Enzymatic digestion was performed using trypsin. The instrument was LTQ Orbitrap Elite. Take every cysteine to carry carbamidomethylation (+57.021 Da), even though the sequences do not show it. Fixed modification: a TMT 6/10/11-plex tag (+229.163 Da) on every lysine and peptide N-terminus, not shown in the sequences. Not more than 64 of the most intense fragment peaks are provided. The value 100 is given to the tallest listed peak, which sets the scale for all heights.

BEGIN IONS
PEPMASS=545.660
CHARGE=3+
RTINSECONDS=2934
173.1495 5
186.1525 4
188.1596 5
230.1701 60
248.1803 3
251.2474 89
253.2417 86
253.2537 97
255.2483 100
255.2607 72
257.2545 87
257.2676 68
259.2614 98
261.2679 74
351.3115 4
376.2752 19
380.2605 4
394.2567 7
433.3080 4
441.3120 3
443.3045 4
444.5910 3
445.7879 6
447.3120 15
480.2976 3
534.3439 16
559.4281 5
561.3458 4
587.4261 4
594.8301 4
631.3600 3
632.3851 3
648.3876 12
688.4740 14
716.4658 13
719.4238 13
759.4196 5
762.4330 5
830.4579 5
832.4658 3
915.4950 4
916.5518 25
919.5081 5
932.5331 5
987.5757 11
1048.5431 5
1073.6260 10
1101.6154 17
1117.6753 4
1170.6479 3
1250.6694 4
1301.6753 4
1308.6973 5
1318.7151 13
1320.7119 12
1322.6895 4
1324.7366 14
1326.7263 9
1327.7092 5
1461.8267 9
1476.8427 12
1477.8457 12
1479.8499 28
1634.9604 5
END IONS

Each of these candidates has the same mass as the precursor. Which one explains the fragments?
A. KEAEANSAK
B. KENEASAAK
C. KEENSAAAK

Select A (KEAEANSAK).

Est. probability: 99%
Fragment ions: 230.1701 tag ion; 376.2752 y1; 394.2567 b3++; 447.3120 y2; 534.3439 y3; 559.4281 a1; 587.4261 b1; 594.8301 b7++; 631.3600 y4-NH3; 648.3876 y4; 688.4740 a2; 716.4658 b2; 719.4238 y5; 830.4579 y6-H2O; 916.5518 b4; 919.5081 y7; 987.5757 b5; 1048.5431 y8; 1073.6260 a6; 1101.6154 b6; 1170.6479 b7-H2O; 1634.9604 parent